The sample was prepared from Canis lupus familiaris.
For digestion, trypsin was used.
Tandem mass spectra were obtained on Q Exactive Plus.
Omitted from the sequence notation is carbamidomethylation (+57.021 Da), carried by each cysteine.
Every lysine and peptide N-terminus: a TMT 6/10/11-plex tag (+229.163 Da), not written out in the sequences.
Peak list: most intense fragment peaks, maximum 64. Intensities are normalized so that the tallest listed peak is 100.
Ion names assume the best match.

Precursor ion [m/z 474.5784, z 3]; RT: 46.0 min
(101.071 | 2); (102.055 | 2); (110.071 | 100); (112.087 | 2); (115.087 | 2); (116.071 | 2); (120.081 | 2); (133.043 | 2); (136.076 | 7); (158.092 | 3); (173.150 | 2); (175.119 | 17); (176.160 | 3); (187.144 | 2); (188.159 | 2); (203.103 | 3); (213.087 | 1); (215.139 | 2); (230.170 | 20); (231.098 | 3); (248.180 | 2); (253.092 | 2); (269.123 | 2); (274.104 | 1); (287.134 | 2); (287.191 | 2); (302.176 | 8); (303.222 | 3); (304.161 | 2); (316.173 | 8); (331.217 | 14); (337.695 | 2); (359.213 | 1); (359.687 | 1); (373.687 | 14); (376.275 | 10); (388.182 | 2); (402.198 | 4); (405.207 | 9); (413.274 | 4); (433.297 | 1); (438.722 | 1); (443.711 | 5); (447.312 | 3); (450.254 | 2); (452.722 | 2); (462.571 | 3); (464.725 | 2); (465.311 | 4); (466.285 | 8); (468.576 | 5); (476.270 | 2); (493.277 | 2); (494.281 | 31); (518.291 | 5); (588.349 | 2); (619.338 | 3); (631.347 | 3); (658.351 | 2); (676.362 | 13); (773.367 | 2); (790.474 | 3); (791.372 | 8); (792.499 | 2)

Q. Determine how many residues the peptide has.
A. It has 10 residues.

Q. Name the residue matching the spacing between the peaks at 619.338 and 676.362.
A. The spacing comes out at 57.024. That corresponds to glycine (G), residue mass 57.021.

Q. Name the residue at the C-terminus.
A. Arginine [R].

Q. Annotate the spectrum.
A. [(175.119, "y1+"), (304.161, "y2+"), (405.207, "y3+"), (518.291, "y4+"), (619.338, "y5+"), (676.362, "y6+"), (464.725, "y8++"), (331.217, "b1+"), (494.281, "b2+"), (316.173, "b3++"), (373.687, "b4++"), (402.198, "b5++"), (452.722, "b6++"), (158.092, "y1-NH3+"), (287.134, "y2-NH3+"), (388.182, "y3-NH3+"), (658.351, "y6-H2O+"), (476.270, "b2-H2O+"), (443.711, "b6-H2O++"), (303.222, "a1+"), (466.285, "a2+"), (468.576, "precursor-H2O+++"), (187.144, "internal TI-CO"), (203.103, "internal TE-CO"), (213.087, "internal TE-H2O"), (215.139, "internal TI"), (231.098, "internal TE"), (253.092, "internal HD"), (274.104, "internal DGT"), (102.055, "immonium E"), (110.071, "immonium H"), (112.087, "immonium R-NH3"), (136.076, "immonium Y"), (230.170, "tag ion")]

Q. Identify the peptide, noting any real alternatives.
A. TYHDGTITER, probability 0.99

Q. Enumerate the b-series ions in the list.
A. b1, b2, b3, b4, b5 and b6.

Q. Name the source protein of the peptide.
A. Complement factor D (CFD, A0A8C0S7R6), residues 345 to 354 (not unique: other genes encoding it, 1).

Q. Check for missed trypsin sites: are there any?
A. Missed cleavages: none.

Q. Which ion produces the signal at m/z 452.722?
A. The ion at m/z 452.722 is b6++, corresponding to the first 6 residues (TYHDGT), charge 2+.